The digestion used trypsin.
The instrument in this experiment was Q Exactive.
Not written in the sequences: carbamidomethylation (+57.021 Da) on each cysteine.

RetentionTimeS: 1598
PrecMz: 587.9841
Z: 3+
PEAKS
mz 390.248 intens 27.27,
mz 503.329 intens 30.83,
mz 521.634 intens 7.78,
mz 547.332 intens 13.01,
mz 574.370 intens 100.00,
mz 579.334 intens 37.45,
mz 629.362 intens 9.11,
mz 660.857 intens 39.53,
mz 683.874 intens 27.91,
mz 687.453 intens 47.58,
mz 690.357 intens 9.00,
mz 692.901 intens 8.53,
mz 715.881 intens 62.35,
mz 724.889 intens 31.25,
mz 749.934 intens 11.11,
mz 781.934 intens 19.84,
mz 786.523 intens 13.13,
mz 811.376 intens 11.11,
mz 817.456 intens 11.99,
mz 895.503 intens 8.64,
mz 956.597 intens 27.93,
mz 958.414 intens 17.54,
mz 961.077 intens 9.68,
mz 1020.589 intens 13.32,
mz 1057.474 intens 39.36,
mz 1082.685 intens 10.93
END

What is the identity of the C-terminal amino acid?
Arginine (R).

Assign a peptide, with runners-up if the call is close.
EAIQYHSM(+15.99)VLAISKR (prob. 0.99)

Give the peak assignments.
390.25 = y3; 503.33 = y4; 547.33 = y10-CH4SO++; 574.37 = y5; 579.33 = y10++; 660.86 = y11++; 687.45 = y6; 715.88 = y12-H2O++; 724.89 = y12++; 786.52 = y7; 811.38 = b7-H2O; 956.60 = y9-CH4SO; 958.41 = b8-H2O; 1020.59 = y9; 1057.47 = b9-H2O

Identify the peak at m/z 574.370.
m/z 574.370 is due to y5, that is, the last 5 residues (AISKR), charge 1+.